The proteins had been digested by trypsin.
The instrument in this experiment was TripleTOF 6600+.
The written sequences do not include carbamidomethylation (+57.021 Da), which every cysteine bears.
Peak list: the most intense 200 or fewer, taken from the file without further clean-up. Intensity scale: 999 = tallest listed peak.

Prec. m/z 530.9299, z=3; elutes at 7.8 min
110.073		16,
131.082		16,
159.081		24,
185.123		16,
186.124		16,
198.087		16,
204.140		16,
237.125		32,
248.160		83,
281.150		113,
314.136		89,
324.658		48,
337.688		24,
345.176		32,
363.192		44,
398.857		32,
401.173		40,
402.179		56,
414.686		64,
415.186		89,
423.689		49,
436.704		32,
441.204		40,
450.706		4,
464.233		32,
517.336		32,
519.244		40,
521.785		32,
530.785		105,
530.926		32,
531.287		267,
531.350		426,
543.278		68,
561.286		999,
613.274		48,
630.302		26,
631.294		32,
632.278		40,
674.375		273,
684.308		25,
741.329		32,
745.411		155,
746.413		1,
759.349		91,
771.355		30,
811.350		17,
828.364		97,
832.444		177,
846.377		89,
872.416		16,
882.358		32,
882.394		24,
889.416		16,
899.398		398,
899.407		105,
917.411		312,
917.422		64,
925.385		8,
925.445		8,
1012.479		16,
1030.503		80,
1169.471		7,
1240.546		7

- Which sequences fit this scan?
  TYHAASQSALPTDTK, very strong, 99%

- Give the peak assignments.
  * 110.073 = immonium H
* 237.125 = a(2)
* 248.160 = y(2)
* 281.150 = y(5)²⁺
* 314.136 = internal-PTD
* 337.688 = y(6)²⁺
* 345.176 = y(3)-H2O
* 363.192 = y(3)
* 402.179 = b(3)
* 414.686 = b(8)-H2O²⁺
* 415.186 = b(8)-NH3²⁺
* 423.689 = b(8)²⁺
* 450.706 = b(9)-NH3²⁺
* 464.233 = y(4)
* 543.278 = y(5)-H2O
* 561.286 = y(5)
* 613.274 = b(6)-H2O
* 631.294 = b(6)
* 674.375 = y(6)
* 741.329 = b(7)-H2O
* 745.411 = y(7)
* 746.413 = y(7) 13C
* 759.349 = b(7)
* 828.364 = b(8)-H2O
* 832.444 = y(8)
* 846.377 = b(8)
* 889.416 = a(9)
* 899.398 = b(9)-H2O
* 917.411 = b(9)
* 1012.479 = b(10)-H2O
* 1030.503 = b(10)

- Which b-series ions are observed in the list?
  b3, b6, b7, b8, b9 and b10.

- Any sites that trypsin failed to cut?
  None.

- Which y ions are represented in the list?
  y2, y3, y4, y5, y6, y7 and y8.